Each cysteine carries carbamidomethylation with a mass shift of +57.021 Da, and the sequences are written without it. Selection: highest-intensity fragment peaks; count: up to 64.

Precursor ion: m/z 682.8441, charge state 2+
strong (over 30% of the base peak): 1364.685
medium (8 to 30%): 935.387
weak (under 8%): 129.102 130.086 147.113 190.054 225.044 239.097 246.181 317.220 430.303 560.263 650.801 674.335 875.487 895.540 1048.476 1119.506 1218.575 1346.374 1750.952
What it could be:
* NRQEYEDIAVK, probability 90%
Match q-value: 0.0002
Species: Homo sapiens
Precursor neutral mass: 1363.674 Da
Matched peaks: {"y1-H2O": 129.102, "y1-NH3": 130.086, "y1": 147.113, "y2": 246.181, "y3": 317.220, "y4": 430.303, "b9++": 560.263, "parent-NH3++": 674.335, "b7": 935.387, "b8": 1048.476, "b9": 1119.506, "b10": 1218.575, "parent": 1364.685}

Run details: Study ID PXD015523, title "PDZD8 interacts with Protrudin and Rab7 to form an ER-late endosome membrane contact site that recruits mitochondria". Material from Homo sapiens was analysed. The study identifies interaction partners of the ER protein PDZD8 and of Protrudin (ZFYVE27) to characterise an ER–late endosome membrane contact site. Endogenous proteins were immunoprecipitated from crosslinked HCT116 cells with anti-PDZD8 or anti-Protrudin antibodies, or without antibody as control, in three biological replicates each, and analysed by label-free mass spectrometry. Recorded for this sample: strain: HCT116; material: cells; treatment: DSP crosslinking; extract: immunoprecipitation, on-bead tryptic digest. Digestion enzyme: trypsin. The data come from Q Exactive Plus. These are deconvoluted peaks, so an ion of higher charge, the precursor included, can appear at its 1+ m/z.